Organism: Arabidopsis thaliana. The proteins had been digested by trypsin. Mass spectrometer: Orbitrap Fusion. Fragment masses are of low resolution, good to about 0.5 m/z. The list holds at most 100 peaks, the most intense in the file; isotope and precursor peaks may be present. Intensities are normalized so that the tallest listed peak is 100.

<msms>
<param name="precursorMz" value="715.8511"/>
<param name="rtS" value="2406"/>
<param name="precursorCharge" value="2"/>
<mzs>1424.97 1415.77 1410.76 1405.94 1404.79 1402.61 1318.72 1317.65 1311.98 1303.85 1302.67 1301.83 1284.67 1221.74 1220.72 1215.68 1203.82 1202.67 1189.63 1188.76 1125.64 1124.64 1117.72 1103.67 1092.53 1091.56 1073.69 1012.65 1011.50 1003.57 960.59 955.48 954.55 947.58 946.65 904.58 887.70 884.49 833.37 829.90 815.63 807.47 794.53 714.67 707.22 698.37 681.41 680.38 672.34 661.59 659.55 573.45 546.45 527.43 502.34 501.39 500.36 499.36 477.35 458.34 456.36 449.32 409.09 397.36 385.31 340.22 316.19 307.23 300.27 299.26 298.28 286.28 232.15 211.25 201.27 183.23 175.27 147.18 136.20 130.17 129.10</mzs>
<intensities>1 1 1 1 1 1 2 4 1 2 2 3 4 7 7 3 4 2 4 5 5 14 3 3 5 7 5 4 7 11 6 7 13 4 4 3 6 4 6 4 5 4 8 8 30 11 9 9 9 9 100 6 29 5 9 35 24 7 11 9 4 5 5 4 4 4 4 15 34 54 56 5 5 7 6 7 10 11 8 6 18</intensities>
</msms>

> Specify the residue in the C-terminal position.
Lysine, symbol K.

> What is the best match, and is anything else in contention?
IPEHC[Carbamidomethyl]LGFGLC[Carbamidomethyl]K
Confidence: 0.99
Not ruled out: none found

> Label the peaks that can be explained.
y1 147.18, y2 307.23, y6 681.41, y7 794.53, y9 1091.56, y9++ 546.45, y10 1220.72, y11 1317.65, y11++ 659.55, b2 211.25, b3 340.22, b7 807.47, b9 1011.50, b10 1124.64, b11 1284.67, y1-H2O 129.10, y10-H2O 1202.67, a2 183.23, a4 449.32, y4 or b4 477.35, y8 or b8 954.55, precursor-H2O++ 707.22, b9 iso1 1012.65, y9 iso1 1092.53, b10 iso1 1125.64, y11 iso1 1318.72

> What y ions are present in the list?
y1, y2, y6, y7, y9, y10 and y11.

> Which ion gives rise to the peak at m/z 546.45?
That peak, m/z 546.45, is y9++: the last 9 residues (HCLGFGLCK), charge 2+.

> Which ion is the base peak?
The signal at m/z 659.55 is annotated y11++: the last 11 residues (PEHCLGFGLCK), charge 2+.

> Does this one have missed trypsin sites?
No.